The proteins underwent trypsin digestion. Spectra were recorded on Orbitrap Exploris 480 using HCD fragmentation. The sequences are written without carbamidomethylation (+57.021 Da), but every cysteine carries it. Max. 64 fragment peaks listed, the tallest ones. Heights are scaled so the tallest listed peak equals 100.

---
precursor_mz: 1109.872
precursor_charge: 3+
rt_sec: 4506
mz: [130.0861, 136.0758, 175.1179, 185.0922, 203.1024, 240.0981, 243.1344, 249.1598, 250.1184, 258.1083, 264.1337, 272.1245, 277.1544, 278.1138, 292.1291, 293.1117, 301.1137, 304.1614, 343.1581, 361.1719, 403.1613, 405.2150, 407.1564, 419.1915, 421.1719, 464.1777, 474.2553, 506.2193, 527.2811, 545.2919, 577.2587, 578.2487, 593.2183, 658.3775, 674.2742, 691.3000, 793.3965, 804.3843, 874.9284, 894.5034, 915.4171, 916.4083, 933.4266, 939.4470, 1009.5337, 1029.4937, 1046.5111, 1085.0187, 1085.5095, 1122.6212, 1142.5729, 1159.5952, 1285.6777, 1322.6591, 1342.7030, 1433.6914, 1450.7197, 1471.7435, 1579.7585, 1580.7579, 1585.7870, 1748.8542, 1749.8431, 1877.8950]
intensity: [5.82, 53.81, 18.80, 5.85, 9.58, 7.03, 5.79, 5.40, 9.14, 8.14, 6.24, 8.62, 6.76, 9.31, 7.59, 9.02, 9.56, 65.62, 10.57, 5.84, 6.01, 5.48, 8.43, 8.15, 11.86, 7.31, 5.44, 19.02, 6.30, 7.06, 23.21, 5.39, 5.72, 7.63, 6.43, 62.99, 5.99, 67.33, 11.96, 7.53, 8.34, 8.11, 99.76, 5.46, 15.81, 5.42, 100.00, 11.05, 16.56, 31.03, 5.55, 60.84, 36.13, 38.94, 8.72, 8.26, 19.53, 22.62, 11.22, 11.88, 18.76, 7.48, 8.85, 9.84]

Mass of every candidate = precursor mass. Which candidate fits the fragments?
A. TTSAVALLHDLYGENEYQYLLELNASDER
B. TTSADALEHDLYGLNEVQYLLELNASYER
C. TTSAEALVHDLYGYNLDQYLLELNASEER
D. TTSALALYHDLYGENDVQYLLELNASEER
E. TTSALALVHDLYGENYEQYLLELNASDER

Option E. Totals of matched b and y ions: 25 for A, 5 for B, 7 for C, 7 for D and 31 for E.

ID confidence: 0.99
Fragment matches: 1046.5111 is y9, 933.4266 is y8, 804.3843 is y7, 304.1614 is y2, 691.3000 is y6, 1159.5952 is y10, 136.0758 is immonium Y, 1322.6591 is y11, 1285.6777 is b12, 1122.6212 is b11, 577.2587 is y5, 1471.7435 is b14, 1450.7197 is y12, 506.2193 is y4, 175.1179 is y1, 1585.7870 is b15, 1009.5337 is b10, 874.9284 is b16²⁺, 1580.7579 is y13 13C, 421.1719 is internal-YEQ, 1579.7585 is y13, 1085.0187 is b19²⁺, 343.1581 is b4-H2O, 1877.8950 is b17, 203.1024 is b2, 301.1137 is internal-GEN, 278.1138 is internal-NY, 250.1184 is internal-NY-CO, 293.1117 is internal-YE, 1749.8431 is b16 13C, 1342.7030 is b13, 272.1245 is b3-H2O, 407.1564 is internal-ENY, 915.4171 is y8-H2O, 1433.6914 is y12-NH3, 419.1915 is y3, 258.1083 is internal-EQ, 916.4083 is y8-NH3, 658.3775 is b7, 292.1291 is internal-QY, 894.5034 is b9, 1748.8542 is b16, 464.1777 is internal-YGEN, 545.2919 is b6, 240.0981 is internal-EQ-H2O, 277.1544 is internal-LY, 674.2742 is y6-NH3, 527.2811 is b6-H2O, 264.1337 is internal-QY-CO, 403.1613 is internal-YEQ-H2O, 793.3965 is b15²⁺, 185.0922 is b2-H2O, 361.1719 is b4, 243.1344 is internal-LE, 1142.5729 is y10-NH3, 405.2150 is internal-QYL, 939.4470 is b17²⁺, 474.2553 is b5, 1029.4937 is y9-NH3, 249.1598 is internal-LY-CO